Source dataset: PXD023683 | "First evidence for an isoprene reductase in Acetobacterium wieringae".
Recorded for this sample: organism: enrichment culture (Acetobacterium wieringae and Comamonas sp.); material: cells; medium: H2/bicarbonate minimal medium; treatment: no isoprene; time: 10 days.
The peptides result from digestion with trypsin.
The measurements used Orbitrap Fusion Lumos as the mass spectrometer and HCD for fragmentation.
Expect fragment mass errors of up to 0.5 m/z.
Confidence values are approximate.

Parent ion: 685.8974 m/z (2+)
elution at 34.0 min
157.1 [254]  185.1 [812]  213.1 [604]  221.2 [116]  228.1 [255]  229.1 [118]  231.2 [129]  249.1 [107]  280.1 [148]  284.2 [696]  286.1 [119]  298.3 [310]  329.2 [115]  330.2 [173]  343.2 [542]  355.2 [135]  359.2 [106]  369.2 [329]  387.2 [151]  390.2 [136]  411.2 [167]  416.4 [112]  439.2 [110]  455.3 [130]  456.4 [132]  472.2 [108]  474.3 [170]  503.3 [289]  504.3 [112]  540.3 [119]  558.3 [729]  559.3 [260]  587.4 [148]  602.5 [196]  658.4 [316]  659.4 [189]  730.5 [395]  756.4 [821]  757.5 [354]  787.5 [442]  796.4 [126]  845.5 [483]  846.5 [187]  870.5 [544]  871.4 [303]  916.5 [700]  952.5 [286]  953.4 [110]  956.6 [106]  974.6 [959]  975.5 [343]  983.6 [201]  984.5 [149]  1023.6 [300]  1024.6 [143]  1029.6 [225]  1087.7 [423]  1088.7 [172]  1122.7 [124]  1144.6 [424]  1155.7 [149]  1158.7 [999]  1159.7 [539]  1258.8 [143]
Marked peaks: a2 185.1; b2 213.1; b3 284.2; y3 359.2; y4 416.4; y5 503.3; y5 13C 504.3; y6 602.5; y8 730.5; y9 845.5; y9 13C 846.5; y10-H2O 956.6; y10 974.6; y10 13C 975.5; y11 1087.7; y11 13C 1088.7; y12 1158.7; y12 13C 1159.7
Putative peptide: IVAIEDGAVSGIVK 99%
Elemental formula: C61H107N15O20
Theoretical neutral mass: 1369.7817 Da
Precursor error: -1.0 ppm
Intensity explained: 40%
Cleavages seen: 9 of 13
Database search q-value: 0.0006
Order not fixed by the main ion series: I1-V2, G7-A8, I12-K14